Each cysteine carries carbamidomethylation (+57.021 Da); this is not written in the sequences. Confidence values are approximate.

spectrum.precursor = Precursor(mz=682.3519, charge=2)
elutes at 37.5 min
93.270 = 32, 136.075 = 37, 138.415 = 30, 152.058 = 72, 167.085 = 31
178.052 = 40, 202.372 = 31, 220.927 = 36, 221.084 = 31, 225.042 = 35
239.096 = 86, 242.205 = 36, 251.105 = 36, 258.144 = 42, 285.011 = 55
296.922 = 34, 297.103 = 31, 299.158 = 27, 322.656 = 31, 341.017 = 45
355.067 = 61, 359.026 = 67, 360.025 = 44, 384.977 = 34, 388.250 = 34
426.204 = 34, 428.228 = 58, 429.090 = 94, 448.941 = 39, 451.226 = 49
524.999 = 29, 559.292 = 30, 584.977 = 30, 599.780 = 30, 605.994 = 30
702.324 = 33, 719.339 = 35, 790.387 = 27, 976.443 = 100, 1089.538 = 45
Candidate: RAAEQYAADLQK (confidence 0.90)
PTMs: none; Calculated mass: 1362.6892 Da; Error: +0.1 ppm; Intensity explained: 24%; Backbone bonds with an ion: 5 of 11; Protein: AAA+ ATPase domain-containing protein (CHLRE_03g144967v5, A0A2K3DV76); Residues: 178-189; Species: Chlamydomonas reinhardtii; Observed mass: 1362.689 Da; Residues the ladder does not order: R1-E4, Q5-Y6, A8-D9, Q11-K12
Explained peaks: b9+ (976.443) | b4+ (428.228) | b10+ (1089.538) | y2-NH3+ (258.144) | Y immonium (136.075) | b6+ (719.339) | y3+ (388.250) | b6-NH3+ (702.324) | b7+ (790.387)

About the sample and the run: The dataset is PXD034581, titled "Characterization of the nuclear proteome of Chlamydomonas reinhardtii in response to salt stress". Source organism: Chlamydomonas reinhardtii. Conditions of this sample: strain: CC-503 cw92 mt+; material: cells; extract: nuclear proteins; medium: TAP medium; time: 24 h. The protease here was trypsin. Analysis was carried out on maXis.